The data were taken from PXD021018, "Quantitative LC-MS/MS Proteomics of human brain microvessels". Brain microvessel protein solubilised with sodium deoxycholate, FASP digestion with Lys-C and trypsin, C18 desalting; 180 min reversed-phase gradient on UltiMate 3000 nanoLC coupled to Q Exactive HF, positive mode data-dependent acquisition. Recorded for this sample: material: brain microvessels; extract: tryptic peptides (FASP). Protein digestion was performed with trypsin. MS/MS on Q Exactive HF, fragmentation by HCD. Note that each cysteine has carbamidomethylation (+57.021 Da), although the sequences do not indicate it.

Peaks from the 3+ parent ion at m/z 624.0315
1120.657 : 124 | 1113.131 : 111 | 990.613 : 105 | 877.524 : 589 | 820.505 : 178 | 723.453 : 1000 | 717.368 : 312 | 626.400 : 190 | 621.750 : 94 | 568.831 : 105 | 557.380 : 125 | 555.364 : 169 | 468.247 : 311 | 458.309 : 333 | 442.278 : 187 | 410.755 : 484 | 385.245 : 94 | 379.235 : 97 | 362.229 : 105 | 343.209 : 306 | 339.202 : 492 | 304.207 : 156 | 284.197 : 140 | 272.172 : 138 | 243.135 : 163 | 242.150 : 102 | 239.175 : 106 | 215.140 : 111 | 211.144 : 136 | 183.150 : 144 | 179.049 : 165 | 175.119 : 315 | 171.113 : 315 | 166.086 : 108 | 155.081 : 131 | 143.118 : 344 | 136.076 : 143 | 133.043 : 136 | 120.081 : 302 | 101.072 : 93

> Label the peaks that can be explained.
{"y1": 175.119, "y2": 272.172, "y3": 343.209, "y4": 442.278, "y5": 555.364, "y6": 626.400, "y7": 723.453, "y7++": 362.229, "y8": 820.505, "y8++": 410.755, "y9": 877.524, "y10": 990.613, "b2": 171.113, "b3": 284.197, "a2": 143.118, "int(GP)": 155.081, "int(PL-CO)": 183.150, "int(PL)": 211.144, "int(LE-CO)": 215.140, "int(LQ)": 242.150, "int(LE)": 243.135, "int(PLQ)": 339.202, "int(PPAL)": 379.235, "int(EPLQ)": 468.247, "immonium Q": 101.072}

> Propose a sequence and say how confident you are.
GLLEPLQELGPPALVAPR
Confidence: confident, 99%